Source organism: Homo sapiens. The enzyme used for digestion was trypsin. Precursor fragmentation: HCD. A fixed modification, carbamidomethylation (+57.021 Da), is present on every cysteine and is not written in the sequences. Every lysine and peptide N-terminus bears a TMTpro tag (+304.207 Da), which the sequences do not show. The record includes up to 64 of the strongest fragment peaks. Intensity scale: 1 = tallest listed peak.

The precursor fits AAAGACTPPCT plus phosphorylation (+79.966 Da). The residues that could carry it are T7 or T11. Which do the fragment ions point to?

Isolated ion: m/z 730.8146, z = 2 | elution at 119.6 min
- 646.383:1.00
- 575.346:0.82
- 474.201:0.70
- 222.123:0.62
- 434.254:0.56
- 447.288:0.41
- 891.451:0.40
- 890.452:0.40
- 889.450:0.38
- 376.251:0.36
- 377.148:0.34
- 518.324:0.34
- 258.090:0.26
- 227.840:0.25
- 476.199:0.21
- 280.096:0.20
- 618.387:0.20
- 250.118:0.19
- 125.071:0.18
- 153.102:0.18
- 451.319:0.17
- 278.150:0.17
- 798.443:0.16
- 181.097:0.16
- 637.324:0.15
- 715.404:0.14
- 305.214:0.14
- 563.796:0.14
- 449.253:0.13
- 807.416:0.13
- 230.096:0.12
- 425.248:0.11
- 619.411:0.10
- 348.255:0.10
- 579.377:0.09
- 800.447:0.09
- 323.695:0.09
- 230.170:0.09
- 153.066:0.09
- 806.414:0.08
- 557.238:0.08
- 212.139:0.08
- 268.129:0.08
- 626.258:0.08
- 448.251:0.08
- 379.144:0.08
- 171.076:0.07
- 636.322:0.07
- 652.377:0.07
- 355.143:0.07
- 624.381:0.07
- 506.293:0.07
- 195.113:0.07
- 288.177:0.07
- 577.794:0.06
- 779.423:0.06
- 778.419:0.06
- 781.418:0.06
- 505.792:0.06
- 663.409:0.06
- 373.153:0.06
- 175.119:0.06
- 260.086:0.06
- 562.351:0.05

The location is T7: AAAGACT(ph)PPCT. Placement on T7 fits y2 at 280.096, y3 at 377.148 and y4 at 474.201; placement on T11 does not.

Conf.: almost certain
Explained peaks: 646.383 [b5], 575.346 [b4], 474.201 [y4], 447.288 [b2], 891.451 [b7-H3PO4 13C2], 890.452 [b7-H3PO4 13C], 889.450 [b7-H3PO4], 376.251 [b1], 377.148 [y3], 518.324 [b3], 280.096 [y2], 618.387 [a5], 305.214 [tag ion], 348.255 [a1], 806.414 [b6], 557.238 [y5-H3PO4], 355.143 [internal-PPC], 778.419 [a6]